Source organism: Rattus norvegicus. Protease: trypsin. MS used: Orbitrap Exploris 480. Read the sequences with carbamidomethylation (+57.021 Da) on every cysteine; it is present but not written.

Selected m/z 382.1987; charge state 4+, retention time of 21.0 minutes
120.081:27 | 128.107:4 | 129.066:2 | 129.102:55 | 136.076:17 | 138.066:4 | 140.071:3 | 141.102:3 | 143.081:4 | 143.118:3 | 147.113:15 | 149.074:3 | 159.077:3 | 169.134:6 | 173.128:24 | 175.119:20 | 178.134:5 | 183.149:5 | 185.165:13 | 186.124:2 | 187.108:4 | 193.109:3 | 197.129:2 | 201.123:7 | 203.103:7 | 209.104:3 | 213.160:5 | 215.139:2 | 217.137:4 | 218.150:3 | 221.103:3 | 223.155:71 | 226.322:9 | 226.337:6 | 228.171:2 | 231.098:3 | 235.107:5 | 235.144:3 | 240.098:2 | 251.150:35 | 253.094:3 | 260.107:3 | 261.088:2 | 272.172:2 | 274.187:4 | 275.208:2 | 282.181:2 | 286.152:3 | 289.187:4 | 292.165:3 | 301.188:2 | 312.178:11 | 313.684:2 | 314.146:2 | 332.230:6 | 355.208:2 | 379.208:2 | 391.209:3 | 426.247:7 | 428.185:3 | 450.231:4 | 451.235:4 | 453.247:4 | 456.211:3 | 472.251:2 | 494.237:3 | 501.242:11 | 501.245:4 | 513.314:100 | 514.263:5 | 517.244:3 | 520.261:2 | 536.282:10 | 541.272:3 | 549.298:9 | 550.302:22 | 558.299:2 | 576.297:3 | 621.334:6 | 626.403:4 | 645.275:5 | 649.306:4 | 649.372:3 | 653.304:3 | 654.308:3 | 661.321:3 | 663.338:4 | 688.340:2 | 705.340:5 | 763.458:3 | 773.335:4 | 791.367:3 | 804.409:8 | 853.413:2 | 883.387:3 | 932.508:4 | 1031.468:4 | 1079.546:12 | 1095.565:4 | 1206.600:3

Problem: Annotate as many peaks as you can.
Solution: 129.102: y1-H2O | 173.128: a2 | 136.076: imm(Y) | 147.113: y1 | 804.409: y7 | 201.123: b2 | 332.230: y3 | 705.340: y6 | 932.508: y8 | 1095.565: y9 | 663.338: y11^2 | 576.297: y5 | 1206.600: y10-H2O | 275.208: y2

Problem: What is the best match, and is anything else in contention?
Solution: TVTEYKVEEDGKK 99%

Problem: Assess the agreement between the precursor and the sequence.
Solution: Calculation gives m/z 382.1991, hence an error of -1.0 ppm.